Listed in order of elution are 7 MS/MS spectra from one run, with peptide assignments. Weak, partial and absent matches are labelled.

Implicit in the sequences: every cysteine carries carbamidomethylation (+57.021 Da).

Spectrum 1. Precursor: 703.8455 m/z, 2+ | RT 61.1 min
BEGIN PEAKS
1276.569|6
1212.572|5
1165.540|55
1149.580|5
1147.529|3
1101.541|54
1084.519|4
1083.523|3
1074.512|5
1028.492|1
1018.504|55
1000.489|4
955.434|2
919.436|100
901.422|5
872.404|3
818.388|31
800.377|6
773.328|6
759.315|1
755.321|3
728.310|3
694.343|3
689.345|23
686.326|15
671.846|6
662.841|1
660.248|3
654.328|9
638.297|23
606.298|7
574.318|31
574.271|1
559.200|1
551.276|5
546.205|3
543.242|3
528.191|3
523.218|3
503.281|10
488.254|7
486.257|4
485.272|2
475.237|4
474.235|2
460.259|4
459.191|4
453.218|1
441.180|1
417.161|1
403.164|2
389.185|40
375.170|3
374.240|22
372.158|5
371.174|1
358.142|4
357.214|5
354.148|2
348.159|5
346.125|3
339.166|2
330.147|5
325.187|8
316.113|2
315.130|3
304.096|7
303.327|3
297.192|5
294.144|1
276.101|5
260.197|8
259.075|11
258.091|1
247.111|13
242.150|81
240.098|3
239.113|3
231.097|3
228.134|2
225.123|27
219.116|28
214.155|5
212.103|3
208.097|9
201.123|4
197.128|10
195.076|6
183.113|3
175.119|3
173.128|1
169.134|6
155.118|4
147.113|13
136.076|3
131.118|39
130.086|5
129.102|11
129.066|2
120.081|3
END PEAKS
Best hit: no confident match

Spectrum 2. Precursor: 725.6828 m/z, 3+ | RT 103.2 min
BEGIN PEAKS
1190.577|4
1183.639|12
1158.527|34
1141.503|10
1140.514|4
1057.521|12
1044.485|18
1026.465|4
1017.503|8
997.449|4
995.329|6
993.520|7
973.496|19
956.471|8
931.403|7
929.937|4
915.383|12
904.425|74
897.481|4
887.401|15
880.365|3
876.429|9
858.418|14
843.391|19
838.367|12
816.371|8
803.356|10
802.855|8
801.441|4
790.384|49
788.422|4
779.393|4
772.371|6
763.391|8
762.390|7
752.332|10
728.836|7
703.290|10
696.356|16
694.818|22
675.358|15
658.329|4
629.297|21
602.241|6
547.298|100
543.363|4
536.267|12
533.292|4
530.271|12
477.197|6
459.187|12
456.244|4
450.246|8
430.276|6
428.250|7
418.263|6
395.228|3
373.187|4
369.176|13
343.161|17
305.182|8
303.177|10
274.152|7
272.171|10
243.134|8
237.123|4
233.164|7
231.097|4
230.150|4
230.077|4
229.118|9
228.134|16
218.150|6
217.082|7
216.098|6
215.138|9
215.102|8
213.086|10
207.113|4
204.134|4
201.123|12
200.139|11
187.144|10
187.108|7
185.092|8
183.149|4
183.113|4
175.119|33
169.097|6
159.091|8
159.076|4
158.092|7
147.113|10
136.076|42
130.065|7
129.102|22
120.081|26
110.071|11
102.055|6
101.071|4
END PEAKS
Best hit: GGLDLTKDDENINS(fo)QPFQR, probability 90%
Precursor error: +1.2 ppm
Order not shown by the fragments: G1-L3, T6-E10
Explained peaks: 175.119 = y(1); 303.177 = y(2); 450.246 = y(3); 547.298 = y(4); 274.152 = y(4)++; 675.358 = y(5); 790.384 = y(6); 904.425 = y(7); 1017.503 = y(8); 228.134 = b(3); 343.161 = b(4); 456.244 = b(5); 1044.485 = b(10); 1158.527 = b(11); 158.092 = y(1)-NH3; 530.271 = y(4)-NH3; 658.329 = y(5)-NH3; 772.371 = y(6)-H2O; 887.401 = y(7)-NH3; 1026.465 = b(10)-H2O; 1140.514 = b(11)-H2O; 1141.503 = b(11)-NH3; 200.139 = a(3); 428.250 = a(5); 187.144 = int LT-CO; 201.123 = int LD-CO; 215.138 = int LT; 229.118 = int LD; 230.077 = int NS(fo); 230.150 = int TK; 373.187 = int QPF; 101.071 = imm Q; 102.055 = imm E; 120.081 = imm F

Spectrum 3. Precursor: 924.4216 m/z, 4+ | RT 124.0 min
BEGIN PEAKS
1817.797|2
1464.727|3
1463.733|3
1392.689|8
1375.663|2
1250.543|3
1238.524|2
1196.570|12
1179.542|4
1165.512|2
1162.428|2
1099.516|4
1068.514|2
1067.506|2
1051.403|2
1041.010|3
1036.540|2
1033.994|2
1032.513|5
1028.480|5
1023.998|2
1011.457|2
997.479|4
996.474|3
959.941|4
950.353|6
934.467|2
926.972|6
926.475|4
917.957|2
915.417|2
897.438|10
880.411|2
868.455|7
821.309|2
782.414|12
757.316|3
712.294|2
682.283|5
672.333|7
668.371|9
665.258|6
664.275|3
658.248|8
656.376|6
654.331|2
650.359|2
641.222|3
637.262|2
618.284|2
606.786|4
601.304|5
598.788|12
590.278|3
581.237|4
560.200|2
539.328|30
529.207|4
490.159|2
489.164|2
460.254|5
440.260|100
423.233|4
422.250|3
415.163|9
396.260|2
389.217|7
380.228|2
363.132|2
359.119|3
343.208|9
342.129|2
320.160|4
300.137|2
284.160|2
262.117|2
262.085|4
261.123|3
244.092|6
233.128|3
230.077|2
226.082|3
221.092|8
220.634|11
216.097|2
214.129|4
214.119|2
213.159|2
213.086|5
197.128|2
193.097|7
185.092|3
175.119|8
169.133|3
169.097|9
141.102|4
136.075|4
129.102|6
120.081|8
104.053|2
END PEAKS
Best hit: unknown

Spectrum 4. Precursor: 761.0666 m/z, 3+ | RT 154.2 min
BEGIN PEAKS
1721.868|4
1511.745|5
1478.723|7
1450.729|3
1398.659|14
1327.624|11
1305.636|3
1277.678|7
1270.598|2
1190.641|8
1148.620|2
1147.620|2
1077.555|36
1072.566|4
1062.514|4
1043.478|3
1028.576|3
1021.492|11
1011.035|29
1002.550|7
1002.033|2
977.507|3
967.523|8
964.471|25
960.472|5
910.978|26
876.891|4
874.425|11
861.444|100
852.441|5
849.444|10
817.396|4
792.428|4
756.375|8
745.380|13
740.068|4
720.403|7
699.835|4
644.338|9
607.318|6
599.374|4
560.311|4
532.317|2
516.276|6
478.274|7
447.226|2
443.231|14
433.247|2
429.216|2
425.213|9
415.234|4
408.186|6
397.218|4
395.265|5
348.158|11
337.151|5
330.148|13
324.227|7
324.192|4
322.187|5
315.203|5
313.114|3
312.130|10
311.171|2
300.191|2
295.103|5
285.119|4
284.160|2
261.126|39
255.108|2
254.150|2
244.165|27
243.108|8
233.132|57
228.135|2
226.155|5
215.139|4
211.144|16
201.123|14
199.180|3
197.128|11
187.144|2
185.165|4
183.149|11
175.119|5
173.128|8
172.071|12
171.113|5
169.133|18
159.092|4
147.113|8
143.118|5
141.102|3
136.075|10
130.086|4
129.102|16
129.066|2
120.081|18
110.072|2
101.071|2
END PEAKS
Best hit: unidentified

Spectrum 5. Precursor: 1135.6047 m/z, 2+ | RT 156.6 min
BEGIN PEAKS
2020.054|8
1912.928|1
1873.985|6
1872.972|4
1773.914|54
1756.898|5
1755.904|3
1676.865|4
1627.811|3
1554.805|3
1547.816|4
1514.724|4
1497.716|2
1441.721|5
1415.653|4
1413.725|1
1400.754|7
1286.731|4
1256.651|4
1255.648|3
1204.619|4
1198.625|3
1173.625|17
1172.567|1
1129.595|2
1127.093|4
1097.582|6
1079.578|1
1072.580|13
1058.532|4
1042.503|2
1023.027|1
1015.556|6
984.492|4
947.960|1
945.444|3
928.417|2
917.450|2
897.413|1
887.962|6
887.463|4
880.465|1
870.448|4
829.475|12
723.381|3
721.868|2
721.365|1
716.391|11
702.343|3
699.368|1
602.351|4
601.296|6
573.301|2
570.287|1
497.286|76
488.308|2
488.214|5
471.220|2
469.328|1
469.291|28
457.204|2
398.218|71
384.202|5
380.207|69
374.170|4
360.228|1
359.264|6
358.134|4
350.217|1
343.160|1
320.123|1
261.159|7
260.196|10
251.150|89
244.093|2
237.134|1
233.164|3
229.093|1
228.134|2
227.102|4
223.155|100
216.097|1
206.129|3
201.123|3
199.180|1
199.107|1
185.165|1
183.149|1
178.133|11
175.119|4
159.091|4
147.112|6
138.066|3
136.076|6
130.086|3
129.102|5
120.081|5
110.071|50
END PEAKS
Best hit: no peptide assigned

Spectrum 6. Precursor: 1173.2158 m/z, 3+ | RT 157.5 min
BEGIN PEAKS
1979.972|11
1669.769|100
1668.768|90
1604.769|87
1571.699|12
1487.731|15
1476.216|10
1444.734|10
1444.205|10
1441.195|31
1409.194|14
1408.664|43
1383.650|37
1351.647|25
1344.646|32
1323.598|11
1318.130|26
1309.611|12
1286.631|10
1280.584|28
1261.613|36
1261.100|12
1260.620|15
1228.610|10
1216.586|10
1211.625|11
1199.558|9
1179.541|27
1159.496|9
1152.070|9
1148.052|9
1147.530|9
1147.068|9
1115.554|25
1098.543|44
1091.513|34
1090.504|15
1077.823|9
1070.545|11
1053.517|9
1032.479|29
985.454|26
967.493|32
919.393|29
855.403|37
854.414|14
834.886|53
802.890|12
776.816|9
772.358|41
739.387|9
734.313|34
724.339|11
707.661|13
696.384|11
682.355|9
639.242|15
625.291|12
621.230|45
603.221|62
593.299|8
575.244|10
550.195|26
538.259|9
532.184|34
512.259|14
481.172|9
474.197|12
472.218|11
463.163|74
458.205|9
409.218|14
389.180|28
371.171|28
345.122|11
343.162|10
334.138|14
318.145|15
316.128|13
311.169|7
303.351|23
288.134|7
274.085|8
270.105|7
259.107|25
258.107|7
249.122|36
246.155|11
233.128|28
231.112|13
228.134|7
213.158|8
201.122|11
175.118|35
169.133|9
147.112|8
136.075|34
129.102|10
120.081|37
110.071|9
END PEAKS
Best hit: EFGMSAIMN(deam)GIALHGGFIPYGATFLM(ox)FSEYAR at M+2, probability 85%
Order not shown by the fragments: E1-G3, M4-L13, H14-I18, Y20-A22
Explained peaks: 175.118 = y(1); 246.155 = y(2); 409.218 = y(3); 538.259 = y(4); 625.291 = y(5); 772.358 = y(6); 919.393 = y(7); 1032.479 = y(8); 1179.541 = y(9); 1280.584 = y(10); 1571.699 = y(13); 1668.768 = y(14); 834.886 = y(14)++; 1090.504 = y(19)++; 334.138 = b(3); 1115.554 = y(9)-CH4SO; 1216.586 = y(10)-CH4SO; 1344.646 = y(12)-CH4SO; 1604.769 = y(14)-CH4SO; 802.890 = y(14)-CH4SO++; 259.107 = b(2)-H2O; 316.128 = b(3)-H2O; 249.122 = a(2); 318.145 = int PYG; 389.180 = int PYGA; 110.071 = imm H; 120.081 = imm F; 136.075 = imm Y; 1669.769 = y(14) M+1

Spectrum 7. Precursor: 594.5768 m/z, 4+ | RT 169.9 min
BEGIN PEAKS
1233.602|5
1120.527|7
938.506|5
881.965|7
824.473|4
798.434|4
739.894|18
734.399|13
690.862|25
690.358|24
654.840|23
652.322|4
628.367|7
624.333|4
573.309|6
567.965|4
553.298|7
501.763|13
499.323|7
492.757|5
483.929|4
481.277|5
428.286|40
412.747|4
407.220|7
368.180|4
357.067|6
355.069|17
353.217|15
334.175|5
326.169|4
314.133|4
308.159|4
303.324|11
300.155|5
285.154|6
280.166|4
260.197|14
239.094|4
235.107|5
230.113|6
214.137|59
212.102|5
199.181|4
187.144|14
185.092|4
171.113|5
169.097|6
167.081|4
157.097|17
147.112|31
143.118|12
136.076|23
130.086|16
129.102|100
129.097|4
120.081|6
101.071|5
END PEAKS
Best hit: no peptide assigned

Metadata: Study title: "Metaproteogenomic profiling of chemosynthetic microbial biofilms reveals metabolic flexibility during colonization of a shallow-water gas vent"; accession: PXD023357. The sample: organism: microbial mat metagenome (Epsilon- and Gammaproteobacteria); material: filamentous microbial biofilm; setting: shallow-water marine gas vent, about 3 m depth; extract: total protein, Laemmli buffer and urea, in-gel trypsin digest; method: label-free nanoLC-MS/MS, C18, Q Exactive HF, data-dependent acquisition. Digestion: trypsin.